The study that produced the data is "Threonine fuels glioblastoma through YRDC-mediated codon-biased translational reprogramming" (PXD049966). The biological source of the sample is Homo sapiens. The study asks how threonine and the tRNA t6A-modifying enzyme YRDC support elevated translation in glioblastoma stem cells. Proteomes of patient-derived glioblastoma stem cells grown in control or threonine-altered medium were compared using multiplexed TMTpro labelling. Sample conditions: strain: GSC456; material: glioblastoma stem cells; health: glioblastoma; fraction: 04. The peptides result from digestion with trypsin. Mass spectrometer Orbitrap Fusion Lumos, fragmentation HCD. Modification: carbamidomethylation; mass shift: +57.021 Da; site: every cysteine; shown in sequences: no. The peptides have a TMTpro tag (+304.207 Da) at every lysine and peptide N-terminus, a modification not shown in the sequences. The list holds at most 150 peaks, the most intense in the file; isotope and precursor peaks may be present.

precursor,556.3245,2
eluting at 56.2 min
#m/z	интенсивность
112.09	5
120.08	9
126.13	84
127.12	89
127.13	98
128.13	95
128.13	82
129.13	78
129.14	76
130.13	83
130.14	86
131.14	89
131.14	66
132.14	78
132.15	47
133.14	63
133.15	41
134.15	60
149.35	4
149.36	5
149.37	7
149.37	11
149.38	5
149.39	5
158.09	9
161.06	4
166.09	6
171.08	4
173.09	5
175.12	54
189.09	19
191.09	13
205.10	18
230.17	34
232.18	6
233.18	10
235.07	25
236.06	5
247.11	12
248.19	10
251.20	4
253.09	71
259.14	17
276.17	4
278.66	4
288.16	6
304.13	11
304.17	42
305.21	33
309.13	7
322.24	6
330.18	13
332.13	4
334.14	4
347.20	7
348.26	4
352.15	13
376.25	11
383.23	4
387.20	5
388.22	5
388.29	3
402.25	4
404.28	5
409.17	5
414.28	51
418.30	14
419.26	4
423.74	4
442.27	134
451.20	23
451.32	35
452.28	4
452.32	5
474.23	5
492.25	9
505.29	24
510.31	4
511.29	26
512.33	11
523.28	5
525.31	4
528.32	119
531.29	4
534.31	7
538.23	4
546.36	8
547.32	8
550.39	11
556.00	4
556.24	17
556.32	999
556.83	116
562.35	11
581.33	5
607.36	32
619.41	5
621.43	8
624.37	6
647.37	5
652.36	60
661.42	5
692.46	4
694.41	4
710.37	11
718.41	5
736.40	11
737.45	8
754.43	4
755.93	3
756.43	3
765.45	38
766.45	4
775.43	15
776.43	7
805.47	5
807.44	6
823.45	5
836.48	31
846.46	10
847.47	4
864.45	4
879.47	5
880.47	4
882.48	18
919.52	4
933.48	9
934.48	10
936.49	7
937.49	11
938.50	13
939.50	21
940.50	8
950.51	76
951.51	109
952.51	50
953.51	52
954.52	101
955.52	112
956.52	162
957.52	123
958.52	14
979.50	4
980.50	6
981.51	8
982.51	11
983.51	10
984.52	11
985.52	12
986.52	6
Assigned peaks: 175.12 y1 | 276.17 y2 | 347.20 y3 | 607.36 y5 | 736.40 y6 | 376.25 b1 | 505.29 b2 | 652.36 b3 | 765.45 b4 | 836.48 b5 | 158.09 y1-NH3 | 259.14 y2-NH3 | 330.18 y3-NH3 | 442.27 y4-H2O | 919.52 b6-H2O | 348.26 a1 | 624.37 a3 | 737.45 a4 | 547.32 prec-H2O^2 | 556.32 prec^2 | 112.09 imm(R-NH3) | 120.08 imm(F) | 305.21 intact tag | 126.13 reporter ion | 127.12 reporter ion | 127.13 reporter ion | 128.13 reporter ion | 128.13 reporter ion | 129.13 reporter ion | 129.14 reporter ion | 130.13 reporter ion | 130.14 reporter ion | 131.14 reporter ion | 131.14 reporter ion | 132.14 reporter ion | 132.15 reporter ion | 133.14 reporter ion | 133.15 reporter ion | 134.15 reporter ion | 556.83 prec^2 M+1 | 766.45 b4 M+1
Suggested sequence: AEFIATR
P(correct): 99%
Could also be: none
Theoretical neutral mass: 1110.6358 Da
Bond coverage: 6 of 6
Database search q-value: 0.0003
Protein: VPS35 endosomal protein-sorting factor-like (VPS35L, Q7Z3J2)
Location: 437-443
Order not fixed by the main ion series: none